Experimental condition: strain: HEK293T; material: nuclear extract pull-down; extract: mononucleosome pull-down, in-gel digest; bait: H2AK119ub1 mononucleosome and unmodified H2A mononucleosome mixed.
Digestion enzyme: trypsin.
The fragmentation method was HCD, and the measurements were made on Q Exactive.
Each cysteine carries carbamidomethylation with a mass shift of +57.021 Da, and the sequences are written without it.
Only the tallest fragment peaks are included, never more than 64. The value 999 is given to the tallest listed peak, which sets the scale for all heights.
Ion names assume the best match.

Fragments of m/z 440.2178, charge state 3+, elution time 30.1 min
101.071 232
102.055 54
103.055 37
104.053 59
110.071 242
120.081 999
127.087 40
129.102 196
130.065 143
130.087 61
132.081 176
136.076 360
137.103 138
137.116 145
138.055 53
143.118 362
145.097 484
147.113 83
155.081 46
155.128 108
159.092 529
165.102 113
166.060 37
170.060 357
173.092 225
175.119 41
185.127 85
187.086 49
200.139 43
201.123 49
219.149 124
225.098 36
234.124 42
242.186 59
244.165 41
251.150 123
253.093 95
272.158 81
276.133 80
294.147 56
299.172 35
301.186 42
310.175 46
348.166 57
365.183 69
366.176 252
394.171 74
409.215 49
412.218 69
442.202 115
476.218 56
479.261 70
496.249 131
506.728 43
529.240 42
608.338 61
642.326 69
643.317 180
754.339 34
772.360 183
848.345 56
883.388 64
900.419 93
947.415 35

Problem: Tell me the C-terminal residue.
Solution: Residue: arginine (R).

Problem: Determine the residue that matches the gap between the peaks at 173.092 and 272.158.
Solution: With a residue mass of 99.068, valine (V) matches the gap of 99.066.

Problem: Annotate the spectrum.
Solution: 185.13 [y1], 409.22 [y3], 496.25 [y4], 643.32 [y5], 772.36 [y6], 900.42 [y7], 173.09 [b2], 272.16 [b3], 883.39 [y7-NH3], 442.20 [y7-NH3^2+], 155.08 [b2-H2O], 145.10 [a2], 244.17 [a3], 101.07 [immonium Q], 102.06 [immonium E], 110.07 [immonium H], 120.08 [immonium F]

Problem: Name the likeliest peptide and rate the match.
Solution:
  TAVFQEFSHSR[+10.0083] | secure, 99%

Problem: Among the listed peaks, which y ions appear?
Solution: y1, y3, y4, y5, y6 and y7.

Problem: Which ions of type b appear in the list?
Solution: b2 and b3.

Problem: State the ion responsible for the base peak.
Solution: m/z 120.081 is identified as immonium F, representing the immonium ion of phenylalanine.